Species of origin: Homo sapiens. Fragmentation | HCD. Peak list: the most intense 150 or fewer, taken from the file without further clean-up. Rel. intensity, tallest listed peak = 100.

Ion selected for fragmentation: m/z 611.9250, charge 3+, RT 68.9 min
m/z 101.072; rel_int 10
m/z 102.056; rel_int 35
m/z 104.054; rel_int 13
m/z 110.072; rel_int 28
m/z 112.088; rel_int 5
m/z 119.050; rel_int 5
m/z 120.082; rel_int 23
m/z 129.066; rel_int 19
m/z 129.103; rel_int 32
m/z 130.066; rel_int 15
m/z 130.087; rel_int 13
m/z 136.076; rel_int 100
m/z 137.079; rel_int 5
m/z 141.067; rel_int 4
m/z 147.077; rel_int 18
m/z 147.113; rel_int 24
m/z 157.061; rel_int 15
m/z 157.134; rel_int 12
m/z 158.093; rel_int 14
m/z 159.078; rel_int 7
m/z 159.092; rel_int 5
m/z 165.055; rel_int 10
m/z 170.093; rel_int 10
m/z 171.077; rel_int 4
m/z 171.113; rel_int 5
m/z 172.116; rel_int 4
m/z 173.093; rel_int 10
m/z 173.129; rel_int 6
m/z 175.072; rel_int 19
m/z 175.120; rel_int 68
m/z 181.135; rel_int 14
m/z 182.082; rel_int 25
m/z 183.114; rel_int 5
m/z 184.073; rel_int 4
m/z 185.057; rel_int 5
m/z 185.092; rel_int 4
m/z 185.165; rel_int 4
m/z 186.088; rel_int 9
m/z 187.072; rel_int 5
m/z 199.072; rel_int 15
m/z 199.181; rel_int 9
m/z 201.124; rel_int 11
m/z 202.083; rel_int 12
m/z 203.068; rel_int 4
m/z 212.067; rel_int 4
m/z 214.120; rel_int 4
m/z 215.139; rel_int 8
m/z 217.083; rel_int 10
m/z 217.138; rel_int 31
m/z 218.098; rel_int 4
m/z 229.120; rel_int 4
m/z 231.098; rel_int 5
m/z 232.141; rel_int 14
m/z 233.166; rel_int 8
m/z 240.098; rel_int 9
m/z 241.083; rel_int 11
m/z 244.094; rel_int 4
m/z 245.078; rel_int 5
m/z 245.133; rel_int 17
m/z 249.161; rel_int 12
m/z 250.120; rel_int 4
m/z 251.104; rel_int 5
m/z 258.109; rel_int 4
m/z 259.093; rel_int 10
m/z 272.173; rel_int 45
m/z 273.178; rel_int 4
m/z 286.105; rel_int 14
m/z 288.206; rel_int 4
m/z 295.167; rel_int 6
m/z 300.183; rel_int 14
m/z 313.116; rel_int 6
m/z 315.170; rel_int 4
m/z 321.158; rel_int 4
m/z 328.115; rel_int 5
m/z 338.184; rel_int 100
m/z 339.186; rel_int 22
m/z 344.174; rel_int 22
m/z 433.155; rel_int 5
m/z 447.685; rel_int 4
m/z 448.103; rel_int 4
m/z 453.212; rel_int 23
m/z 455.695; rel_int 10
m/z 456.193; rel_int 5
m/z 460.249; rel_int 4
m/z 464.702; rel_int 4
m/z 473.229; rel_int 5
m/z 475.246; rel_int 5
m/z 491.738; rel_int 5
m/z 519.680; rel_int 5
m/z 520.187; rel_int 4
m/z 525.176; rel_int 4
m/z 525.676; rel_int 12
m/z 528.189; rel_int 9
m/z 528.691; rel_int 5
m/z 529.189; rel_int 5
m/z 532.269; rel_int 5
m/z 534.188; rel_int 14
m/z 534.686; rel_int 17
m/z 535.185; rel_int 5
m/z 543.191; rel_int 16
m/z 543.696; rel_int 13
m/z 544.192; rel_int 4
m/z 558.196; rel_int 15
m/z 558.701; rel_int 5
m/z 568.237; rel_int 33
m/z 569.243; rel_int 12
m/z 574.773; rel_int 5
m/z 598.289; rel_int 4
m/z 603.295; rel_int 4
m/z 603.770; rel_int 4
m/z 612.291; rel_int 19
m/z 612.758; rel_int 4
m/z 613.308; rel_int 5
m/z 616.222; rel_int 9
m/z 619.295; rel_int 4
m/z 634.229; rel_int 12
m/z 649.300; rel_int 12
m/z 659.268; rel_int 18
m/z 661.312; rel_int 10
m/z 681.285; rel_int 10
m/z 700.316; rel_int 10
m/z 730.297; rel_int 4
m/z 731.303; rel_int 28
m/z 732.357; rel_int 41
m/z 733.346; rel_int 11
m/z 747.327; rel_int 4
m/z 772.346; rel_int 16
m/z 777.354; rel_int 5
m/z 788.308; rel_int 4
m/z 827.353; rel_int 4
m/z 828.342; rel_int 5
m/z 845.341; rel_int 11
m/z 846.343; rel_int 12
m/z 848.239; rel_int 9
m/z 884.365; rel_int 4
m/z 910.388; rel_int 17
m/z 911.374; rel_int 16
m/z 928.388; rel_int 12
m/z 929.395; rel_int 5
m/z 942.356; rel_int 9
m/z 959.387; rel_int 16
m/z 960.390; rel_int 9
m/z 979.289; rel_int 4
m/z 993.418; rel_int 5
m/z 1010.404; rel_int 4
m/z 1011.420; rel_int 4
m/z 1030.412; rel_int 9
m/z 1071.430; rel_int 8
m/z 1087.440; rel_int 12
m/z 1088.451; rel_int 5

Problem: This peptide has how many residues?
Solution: 16 residues long.

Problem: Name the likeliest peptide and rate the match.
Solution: SSEESNLGANNYDDYR
Match confidence: 0.99

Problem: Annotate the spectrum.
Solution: 102.056 = imm E, 112.088 = imm R-NH3, 136.076 = imm Y, 137.079 = imm Y iso1, 147.077 = a2, 157.061 = b2-H2O, 158.093 = y1-NH3, 175.072 = b2, 175.120 = y1, 286.105 = b3-H2O, 321.158 = y2-NH3, 338.184 = y2, 339.186 = y2 iso1, 433.155 = b4, 453.212 = y3, 568.237 = y4, 569.243 = y4 iso1, 616.222 = b6-H2O, 634.229 = b6, 730.297 = b7-NH3, 731.303 = y5, 747.327 = b7, 845.341 = y6, 942.356 = y7-NH3, 959.387 = y7, 960.390 = y7 iso1, 1030.412 = y8, 1087.440 = y9, 1088.451 = y9 iso1

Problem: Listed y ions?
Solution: y1, y2, y3, y4, y5, y6, y7, y8 and y9.

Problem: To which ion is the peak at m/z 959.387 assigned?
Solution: The ion observed at m/z 959.387 is y7. It represents the last 7 residues (NNYDDYR), charge 1+.

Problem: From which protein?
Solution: Vitronectin (VTN, P04004), residues 406 to 421.